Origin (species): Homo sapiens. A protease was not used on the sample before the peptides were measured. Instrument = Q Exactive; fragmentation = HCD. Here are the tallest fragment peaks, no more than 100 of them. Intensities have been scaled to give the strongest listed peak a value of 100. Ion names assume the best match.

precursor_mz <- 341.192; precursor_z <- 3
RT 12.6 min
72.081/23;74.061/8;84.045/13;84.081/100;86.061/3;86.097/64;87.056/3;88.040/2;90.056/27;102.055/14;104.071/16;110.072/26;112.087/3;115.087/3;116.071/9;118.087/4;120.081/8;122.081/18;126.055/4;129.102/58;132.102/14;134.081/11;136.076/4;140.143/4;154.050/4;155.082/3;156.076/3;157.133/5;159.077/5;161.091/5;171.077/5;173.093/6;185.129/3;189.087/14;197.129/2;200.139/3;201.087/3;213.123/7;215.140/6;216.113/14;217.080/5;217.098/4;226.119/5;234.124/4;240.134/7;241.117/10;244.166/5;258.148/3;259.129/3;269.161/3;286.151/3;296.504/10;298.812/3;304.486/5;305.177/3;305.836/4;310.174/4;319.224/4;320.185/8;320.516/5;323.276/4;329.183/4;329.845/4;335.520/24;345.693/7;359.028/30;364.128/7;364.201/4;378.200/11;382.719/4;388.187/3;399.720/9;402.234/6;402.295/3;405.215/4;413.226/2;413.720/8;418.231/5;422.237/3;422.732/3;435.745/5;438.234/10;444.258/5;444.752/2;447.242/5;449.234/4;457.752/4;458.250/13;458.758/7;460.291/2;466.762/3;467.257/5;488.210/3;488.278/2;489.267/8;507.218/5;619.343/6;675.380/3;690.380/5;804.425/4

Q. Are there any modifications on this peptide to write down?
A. Modifications to report: none.

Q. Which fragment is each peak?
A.
- 90.056: y1
- 161.091: y2
- 418.231: y4
- 489.267: y5
- 382.719: y7 2+
- 447.242: y8 2+
- 258.148: b2
- 405.215: b3
- 466.762: b8 2+
- 438.234: y8-H2O 2+
- 240.134: b2-H2O
- 241.117: b2-NH3
- 388.187: b3-NH3
- 422.237: b7-H2O 2+
- 422.732: b7-NH3 2+
- 457.752: b8-H2O 2+
- 458.250: b8-NH3 2+
- 335.520: p-NH3 3+
- 84.045: imm E-H2O
- 84.081: imm K-NH3
- 102.055: imm E
- 120.081: imm F

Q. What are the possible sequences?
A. KEFKAKEAA
Confidence: 90%

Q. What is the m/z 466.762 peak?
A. m/z 466.762: b8 2+, the first 8 residues (KEFKAKEA), charge 2+.

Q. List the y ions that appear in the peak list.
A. y1, y2, y4, y5, y7 and y8.